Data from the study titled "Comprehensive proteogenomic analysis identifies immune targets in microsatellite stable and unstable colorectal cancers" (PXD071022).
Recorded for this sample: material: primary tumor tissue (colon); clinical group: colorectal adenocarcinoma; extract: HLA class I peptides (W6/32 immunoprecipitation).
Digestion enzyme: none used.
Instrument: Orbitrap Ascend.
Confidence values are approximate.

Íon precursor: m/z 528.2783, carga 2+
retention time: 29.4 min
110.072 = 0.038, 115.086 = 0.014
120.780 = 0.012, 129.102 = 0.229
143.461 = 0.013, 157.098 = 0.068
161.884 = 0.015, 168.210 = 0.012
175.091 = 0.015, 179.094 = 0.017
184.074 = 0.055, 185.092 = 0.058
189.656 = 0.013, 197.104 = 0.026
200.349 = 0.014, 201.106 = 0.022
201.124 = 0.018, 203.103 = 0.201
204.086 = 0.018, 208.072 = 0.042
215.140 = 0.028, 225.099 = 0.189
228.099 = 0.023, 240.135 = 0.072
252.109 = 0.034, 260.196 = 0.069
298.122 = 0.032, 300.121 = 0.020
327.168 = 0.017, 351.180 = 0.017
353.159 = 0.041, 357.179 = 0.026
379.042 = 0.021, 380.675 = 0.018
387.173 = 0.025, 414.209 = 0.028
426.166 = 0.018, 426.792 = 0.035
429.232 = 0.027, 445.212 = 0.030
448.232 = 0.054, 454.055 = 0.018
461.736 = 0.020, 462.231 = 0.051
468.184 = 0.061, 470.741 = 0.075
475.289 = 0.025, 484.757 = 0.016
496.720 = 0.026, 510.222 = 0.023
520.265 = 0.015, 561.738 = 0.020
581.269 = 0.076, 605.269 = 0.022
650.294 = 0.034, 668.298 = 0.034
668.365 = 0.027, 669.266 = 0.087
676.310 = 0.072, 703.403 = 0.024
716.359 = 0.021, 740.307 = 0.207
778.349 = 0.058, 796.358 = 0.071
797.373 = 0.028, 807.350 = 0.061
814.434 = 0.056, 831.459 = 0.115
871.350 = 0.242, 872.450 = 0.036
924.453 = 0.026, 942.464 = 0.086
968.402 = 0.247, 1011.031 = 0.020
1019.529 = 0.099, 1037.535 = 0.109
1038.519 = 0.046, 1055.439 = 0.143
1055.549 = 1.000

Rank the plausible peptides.
SHQDLSQKI (prob. 99%)

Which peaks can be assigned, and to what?
ion	m/z
H immonium	110.072
a2	197.104
b2	225.099
y2	260.196
b3	353.159
b4	468.184
y4	475.289
y8(2+)	484.757
b5	581.269
b6-H2O	650.294
b6	668.298
y6	703.403
b7-H2O	778.349
b7	796.358
y7-NH3	814.434
y7	831.459
b8	924.453
precursor	1055.549
Probable second peptide in the scan: SPMAERSM[Oxidation]M, charge 2, m/z 528.22; its peaks: b2 185.092, b4 387.173, y5 669.266, y6 740.307, y7 871.350, y8 968.402